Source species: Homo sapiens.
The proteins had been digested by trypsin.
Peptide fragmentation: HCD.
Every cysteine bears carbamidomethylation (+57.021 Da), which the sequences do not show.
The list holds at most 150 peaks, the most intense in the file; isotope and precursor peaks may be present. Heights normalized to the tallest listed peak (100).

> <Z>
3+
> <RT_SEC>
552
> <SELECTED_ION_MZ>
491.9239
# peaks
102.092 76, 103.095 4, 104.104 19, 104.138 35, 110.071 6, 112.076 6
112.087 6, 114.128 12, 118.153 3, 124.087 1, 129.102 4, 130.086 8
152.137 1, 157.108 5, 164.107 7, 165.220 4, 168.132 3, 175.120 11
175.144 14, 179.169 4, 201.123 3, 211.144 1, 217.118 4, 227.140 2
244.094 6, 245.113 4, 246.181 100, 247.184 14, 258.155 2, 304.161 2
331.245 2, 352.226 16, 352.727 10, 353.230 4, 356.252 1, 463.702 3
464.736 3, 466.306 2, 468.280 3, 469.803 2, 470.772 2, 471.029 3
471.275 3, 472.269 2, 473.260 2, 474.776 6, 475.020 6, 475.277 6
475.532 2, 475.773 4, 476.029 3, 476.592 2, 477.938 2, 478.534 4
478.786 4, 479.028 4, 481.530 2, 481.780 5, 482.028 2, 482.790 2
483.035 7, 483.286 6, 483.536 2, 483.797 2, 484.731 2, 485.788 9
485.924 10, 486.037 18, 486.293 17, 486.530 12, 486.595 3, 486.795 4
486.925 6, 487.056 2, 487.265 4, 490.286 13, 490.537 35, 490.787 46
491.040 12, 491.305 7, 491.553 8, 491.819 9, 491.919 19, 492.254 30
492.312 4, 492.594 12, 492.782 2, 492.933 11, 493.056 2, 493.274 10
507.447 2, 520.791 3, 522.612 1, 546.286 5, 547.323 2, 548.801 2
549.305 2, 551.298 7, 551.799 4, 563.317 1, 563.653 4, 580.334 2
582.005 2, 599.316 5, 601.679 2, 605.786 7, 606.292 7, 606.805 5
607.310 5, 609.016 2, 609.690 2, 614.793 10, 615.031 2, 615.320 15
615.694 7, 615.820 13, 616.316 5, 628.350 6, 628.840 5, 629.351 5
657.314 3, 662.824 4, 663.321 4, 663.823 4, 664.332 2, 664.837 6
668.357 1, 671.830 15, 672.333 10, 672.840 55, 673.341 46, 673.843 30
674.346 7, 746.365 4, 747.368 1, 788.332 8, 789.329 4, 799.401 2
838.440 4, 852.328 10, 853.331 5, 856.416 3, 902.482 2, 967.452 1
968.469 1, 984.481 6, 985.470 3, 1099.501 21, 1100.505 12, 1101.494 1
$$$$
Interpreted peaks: 175.12 y1; 485.92 prec-H2O+++; 606.29 b10-NH3++; 112.09 immonium R-NH3; 664.84 y11-NH3++; 244.09 b2; 157.11 y1-H2O; 968.47 b8-H2O
Possible identities:
1. QDEETVRKLQ(deam)AR: 25%
2. QDEETVRKLQAR as its M+1 isotope: 10%
3. anything else: 65%
Observed mass: 1472.750 Da